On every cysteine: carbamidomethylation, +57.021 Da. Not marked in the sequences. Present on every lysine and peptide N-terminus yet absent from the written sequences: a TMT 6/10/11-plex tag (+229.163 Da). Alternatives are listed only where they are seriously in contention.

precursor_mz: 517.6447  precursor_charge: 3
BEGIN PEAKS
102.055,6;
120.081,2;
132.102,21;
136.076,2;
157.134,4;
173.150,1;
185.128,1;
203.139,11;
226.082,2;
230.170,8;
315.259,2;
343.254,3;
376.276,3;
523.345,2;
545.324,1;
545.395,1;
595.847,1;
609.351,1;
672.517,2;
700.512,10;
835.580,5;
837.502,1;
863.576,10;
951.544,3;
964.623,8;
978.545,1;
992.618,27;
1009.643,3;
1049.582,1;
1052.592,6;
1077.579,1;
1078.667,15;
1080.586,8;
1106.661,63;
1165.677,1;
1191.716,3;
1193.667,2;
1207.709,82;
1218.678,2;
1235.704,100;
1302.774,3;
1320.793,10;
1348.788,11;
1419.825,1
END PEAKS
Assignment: LKYENELAL
P(correct): 99%
Modifications: only the fixed ones
Chemical formula: C66[13C]8H121N13[15N]2O20
Explained intensity: 89%
Backbone bonds with an ion: 8 of 8
Observed mass: 1549.912 Da
Cleavage: one end was not made by the enzyme
Labelled peaks:
mz,ion
1235.704,b6+
1207.709,a6+
1106.661,b5+
992.618,b4+
132.102,y1+
1078.667,a5+
203.139,y2+
1348.788,b7+
863.576,b3+
700.512,b2+
1320.793,a7+
964.623,a4+
230.170,intact tag
102.055,imm E
835.580,a3+
343.254,b1+
1218.678,b6-NH3+
672.517,a2+
136.076,imm Y
315.259,a1+
185.128,y2-H2O+
1419.825,b8+
609.351,b6-H2O++
545.324,b5-NH3++

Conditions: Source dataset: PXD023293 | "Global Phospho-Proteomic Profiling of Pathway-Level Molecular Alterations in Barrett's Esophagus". Sample origin: Homo sapiens. Sample conditions: material: esophageal biopsy; multiplexed: Barrett's esophagus, paired adjacent normal and non-Barrett's control biopsies. The sample was digested using trypsin. The experiment used Q Exactive HF-X as its mass spectrometer. Where isotope peaks gave a fragment's charge, it was converted to its singly charged m/z.